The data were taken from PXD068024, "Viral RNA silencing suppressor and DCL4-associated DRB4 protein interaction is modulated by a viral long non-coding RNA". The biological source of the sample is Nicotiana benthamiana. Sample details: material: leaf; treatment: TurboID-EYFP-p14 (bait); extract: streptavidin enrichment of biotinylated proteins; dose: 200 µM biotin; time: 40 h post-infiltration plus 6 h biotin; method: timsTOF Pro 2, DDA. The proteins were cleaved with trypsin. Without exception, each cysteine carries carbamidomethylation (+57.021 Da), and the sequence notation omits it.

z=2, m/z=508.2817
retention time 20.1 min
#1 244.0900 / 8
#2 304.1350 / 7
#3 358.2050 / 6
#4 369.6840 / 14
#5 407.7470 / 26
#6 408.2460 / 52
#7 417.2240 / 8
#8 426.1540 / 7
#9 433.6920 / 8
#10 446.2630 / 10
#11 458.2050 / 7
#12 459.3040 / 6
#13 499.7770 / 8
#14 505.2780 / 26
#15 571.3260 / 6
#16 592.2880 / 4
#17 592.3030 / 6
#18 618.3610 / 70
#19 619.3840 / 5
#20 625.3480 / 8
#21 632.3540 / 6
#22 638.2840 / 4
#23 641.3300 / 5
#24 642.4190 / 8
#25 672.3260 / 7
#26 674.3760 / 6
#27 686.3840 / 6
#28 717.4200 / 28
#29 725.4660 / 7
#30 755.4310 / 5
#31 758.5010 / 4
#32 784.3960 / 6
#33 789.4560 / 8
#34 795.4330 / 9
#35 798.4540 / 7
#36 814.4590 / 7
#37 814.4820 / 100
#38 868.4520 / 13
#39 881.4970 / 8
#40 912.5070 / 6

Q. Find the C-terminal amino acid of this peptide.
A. Lysine, i.e. K.

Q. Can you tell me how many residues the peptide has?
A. A total of 9 residues.

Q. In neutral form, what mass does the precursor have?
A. (m/z − 1.00728) × 2 = 1014.549 Da.

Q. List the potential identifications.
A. NSPVLFNPK
Confidence: firm, 99%

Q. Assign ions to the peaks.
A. [(814.4820, "y7+"), (618.3610, "y5+"), (717.4200, "y6+"), (407.7470, "y7++"), (505.2780, "y4+"), (499.7770, "precursor-NH3++"), (358.2050, "y3+"), (571.3260, "internal-PVLFN"), (641.3300, "b6-NH3+")]

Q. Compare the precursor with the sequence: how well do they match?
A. The calculated m/z comes out at 508.2822, for an error of -1.0 ppm.

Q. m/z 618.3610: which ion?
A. It is y5+ at m/z 618.3610: the last 5 residues (LFNPK), charge 1+.

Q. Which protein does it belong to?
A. YTH domain-containing family protein (LOC104224524, A0A1U7W385, Nicotiana sylvestris), residues 196 to 204.